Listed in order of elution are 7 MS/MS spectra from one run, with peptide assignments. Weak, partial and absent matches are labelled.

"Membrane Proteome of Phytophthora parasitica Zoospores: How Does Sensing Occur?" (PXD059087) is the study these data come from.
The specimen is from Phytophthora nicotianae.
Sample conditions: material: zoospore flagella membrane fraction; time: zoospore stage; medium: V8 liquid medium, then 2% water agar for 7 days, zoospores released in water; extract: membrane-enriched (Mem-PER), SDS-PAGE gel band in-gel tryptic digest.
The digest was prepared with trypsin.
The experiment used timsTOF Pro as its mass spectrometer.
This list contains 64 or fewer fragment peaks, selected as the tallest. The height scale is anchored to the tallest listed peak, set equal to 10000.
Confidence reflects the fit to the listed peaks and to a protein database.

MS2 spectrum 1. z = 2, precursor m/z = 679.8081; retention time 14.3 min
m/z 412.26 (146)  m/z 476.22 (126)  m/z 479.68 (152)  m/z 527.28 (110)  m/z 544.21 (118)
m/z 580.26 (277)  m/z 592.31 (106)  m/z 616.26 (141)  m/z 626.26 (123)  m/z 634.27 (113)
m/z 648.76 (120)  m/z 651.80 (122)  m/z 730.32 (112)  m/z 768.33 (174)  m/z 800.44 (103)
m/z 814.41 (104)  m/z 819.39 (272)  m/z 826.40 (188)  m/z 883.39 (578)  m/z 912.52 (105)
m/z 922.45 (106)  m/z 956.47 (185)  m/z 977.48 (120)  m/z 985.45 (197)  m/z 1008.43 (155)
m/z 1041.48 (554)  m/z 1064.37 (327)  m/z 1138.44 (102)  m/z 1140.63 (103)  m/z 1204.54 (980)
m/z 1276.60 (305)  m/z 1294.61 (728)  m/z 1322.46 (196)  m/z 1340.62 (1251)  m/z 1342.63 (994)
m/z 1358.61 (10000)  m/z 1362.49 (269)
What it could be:
1. GPYGTGM[+15.9949]SGPSFGK, highly likely
Mass error: +3.2 ppm
Explained intensity: 64%
Backbone bonds with an ion: 6 of 13
Interpreted peaks:
592.31,y6
826.40,y8 +M[+15.9949]S
883.39,y9 +G
1041.48,y11 +GT
1204.54,y12 +Y
476.22,b5
1008.43,b11
977.48,y11-CH4SO
1358.61,precursor

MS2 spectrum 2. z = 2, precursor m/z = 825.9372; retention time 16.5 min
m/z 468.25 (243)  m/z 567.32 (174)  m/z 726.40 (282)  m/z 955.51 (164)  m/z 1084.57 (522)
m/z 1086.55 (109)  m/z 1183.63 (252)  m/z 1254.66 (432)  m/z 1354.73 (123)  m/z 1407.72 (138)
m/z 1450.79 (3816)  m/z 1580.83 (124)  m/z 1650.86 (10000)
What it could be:
1. AEPVAVEEPKVEEPK, highly likely
Mass error: +5.2 ppm
Explained intensity: 96%
Backbone bonds with an ion: 6 of 14
Interpreted peaks:
955.51,y8
1084.57,y9 +E
1183.63,y10 +V
1254.66,y11 +A
1450.79,y13 +PV
468.25,b5
567.32,b6 +V
1407.72,b13
1650.86,precursor

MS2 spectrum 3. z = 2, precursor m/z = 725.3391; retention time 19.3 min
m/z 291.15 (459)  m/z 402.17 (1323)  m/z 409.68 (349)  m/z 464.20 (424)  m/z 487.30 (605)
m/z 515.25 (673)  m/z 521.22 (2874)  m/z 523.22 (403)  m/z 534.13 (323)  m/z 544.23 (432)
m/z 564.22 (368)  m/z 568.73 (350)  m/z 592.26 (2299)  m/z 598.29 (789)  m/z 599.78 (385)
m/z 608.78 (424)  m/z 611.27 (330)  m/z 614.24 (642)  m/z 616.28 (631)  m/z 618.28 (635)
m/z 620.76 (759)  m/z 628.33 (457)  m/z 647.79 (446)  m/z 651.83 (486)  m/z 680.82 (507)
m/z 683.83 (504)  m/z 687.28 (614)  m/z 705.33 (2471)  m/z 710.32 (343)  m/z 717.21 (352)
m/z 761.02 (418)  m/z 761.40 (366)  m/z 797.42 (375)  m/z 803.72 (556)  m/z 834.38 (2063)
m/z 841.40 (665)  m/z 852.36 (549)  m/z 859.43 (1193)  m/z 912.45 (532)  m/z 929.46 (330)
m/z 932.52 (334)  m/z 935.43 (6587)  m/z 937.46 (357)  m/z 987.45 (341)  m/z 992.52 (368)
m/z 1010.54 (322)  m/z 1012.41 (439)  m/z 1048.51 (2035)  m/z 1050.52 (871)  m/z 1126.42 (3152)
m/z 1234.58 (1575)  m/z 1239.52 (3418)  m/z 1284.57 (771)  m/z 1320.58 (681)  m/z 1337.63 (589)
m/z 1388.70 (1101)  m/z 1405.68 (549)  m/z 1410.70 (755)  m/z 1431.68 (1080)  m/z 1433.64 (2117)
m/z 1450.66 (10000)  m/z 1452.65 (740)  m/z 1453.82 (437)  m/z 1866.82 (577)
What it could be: none found

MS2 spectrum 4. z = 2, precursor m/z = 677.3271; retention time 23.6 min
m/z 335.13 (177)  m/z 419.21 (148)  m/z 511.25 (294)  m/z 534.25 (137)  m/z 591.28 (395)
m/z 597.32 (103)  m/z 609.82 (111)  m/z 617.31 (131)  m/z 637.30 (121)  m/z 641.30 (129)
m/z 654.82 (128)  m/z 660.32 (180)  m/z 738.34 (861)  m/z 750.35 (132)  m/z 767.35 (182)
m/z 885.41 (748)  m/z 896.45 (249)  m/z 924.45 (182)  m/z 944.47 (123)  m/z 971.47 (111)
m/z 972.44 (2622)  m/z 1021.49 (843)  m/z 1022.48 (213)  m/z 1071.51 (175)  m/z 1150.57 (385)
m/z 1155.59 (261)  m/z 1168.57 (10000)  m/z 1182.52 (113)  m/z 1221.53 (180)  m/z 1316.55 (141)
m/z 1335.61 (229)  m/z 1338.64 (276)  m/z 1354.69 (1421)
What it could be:
1. GQPVSFFGN[+0.9840]GNTK, more likely than not
2. GQPVSFFGNGN[+0.9840]TK, less likely
The doubt is over which residue is modified.
Interpreted peaks, assuming the first:
534.25,y5
591.28,y6 +G
738.34,y7 +F
885.41,y8 +F
972.44,y9 +S
1071.51,y10 +V
1168.57,y11 +P

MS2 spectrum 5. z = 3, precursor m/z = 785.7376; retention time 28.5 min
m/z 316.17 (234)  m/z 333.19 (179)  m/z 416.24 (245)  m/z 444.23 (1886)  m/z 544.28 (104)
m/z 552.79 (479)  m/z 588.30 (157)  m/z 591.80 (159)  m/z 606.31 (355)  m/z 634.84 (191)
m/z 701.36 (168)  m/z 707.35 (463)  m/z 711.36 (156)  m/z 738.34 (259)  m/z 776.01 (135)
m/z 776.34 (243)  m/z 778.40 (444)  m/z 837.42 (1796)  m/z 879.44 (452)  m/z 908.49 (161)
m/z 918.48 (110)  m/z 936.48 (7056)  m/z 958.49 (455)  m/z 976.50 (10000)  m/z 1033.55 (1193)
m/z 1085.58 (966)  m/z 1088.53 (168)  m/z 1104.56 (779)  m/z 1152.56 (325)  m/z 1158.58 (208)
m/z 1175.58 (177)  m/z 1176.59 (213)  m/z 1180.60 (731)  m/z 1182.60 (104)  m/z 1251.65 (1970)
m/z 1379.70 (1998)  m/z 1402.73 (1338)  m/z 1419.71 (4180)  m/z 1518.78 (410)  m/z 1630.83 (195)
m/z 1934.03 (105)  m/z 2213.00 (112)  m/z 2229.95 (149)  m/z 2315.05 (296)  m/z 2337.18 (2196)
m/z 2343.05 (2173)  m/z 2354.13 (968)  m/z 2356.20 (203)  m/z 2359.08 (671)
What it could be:
1. DVISHDAVVPFAQPTATTTEQK, highly likely
Mass error: +6.6 ppm
Explained intensity: 74%
Backbone bonds with an ion: 10 of 21
Interpreted peaks:
606.31,y5
707.35,y6 +T
778.40,y7 +A
879.44,y8 +T
976.50,y9 +P
1104.56,y10 +Q
552.79,y10++
1175.58,y11 +A
588.30,y11++
1419.71,y13 +PF
1518.78,y14 +V
738.34,b7
837.42,b8 +V
936.48,b9 +V
1180.60,b11 +PF
1251.65,b12 +A
1379.70,b13 +Q
958.49,y9-H2O
1158.58,y11-NH3
701.36,y13-H2O++
918.48,b9-H2O
1630.83,b16-H2O
908.49,a9
316.17,internal PFA
444.23,internal PFAQ
1176.59,y11 iso1

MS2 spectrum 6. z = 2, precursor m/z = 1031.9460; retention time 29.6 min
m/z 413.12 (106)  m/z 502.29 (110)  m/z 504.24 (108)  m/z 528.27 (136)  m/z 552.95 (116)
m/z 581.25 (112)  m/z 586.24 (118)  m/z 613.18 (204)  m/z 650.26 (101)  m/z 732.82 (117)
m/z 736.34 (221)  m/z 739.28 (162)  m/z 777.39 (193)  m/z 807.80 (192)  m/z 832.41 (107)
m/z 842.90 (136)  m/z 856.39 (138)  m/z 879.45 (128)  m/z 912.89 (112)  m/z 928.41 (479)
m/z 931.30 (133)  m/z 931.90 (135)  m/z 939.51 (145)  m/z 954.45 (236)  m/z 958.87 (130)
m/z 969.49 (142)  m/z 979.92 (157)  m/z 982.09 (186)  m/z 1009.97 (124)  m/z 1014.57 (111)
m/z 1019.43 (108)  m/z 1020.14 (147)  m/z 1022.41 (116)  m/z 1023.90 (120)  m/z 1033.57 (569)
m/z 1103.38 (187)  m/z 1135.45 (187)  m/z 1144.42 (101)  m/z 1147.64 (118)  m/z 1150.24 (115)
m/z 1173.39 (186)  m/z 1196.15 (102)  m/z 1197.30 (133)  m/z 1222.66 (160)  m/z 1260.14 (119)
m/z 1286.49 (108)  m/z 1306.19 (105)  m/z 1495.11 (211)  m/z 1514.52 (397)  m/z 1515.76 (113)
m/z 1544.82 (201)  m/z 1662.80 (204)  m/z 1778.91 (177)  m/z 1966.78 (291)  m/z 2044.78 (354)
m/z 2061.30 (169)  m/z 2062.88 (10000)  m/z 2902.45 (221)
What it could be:
1. GAAQDDEAAVDYC[+57.0215]C[+57.0215]EFLK via the M+1 peak, about even
Interpreted peaks:
1019.43,y7
928.41,b10
958.87,y16-NH3++
1022.41,precursor-H2O++

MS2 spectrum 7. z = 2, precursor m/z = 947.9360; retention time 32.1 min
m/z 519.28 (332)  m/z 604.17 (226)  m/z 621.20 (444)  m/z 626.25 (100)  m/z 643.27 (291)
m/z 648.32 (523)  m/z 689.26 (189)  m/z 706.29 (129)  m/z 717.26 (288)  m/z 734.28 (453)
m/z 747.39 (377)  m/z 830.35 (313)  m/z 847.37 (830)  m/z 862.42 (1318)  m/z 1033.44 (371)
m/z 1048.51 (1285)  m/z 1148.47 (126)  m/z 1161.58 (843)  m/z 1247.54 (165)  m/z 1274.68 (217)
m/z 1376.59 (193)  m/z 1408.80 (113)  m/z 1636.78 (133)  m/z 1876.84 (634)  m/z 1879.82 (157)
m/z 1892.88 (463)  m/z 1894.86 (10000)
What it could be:
1. SGDSNC[+57.0215]ILWDVESGEVK, highly likely
Mass error: +8.4 ppm
Explained intensity: 90%
Backbone bonds with an ion: 7 of 16
Interpreted peaks:
519.28,y5
648.32,y6 +E
747.39,y7 +V
862.42,y8 +D
1048.51,y9 +W
1161.58,y10 +L
1274.68,y11 +I
621.20,b6
734.28,b7 +I
847.37,b8 +L
1033.44,b9 +W
1148.47,b10 +D
1247.54,b11 +V
1376.59,b12 +E
604.17,b6-NH3
717.26,b7-NH3
830.35,b8-NH3
706.29,a7
1894.86,precursor